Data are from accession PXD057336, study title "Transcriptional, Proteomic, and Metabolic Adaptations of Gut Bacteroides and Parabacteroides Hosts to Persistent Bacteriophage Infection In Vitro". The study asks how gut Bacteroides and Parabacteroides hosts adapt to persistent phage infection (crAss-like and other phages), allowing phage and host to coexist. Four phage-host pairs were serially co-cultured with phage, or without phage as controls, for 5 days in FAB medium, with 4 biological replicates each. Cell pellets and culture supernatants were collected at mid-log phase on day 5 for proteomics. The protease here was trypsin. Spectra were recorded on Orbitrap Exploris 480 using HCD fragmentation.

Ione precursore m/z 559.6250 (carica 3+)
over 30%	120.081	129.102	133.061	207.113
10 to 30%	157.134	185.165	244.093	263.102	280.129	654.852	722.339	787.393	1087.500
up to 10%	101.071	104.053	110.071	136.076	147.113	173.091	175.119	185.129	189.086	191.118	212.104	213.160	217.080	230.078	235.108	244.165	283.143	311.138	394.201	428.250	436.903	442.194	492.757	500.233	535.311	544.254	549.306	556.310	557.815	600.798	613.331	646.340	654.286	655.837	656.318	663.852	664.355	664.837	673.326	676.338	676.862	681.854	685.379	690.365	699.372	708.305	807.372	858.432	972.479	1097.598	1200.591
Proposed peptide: ALKDQKEGNIQTAFN
Confidence in the match: 99%
PTMs: none
Formula: C72H117N21O25
Calculated mass: 1675.8529 Da
Precursor mass error: +0.1 ppm
Explained intensity: 50%
Neutral mass: 1675.853 Da
Order not shown by the fragments: A1-L2, K3-D4, K6-N9
Interpreted peaks: 101.071: Q immonium | 120.081: F immonium | 133.061: y1 | 157.134: a2 | 173.091: internal-TA | 185.129: b2 | 244.093: internal-DQ | 263.102: y2-NH3 | 280.129: y2 | 428.250: b4 | 492.757: b9 2+ | 549.306: b10 2+ | 556.310: b5 | 613.331: b11 2+ | 654.852: b12-H2O 2+ | 663.852: b12 2+ | 664.355: b12 2+ isotope | 676.338: y6-NH3 | 690.365: b13-H2O 2+ | 699.372: b13 2+ | 1097.598: b10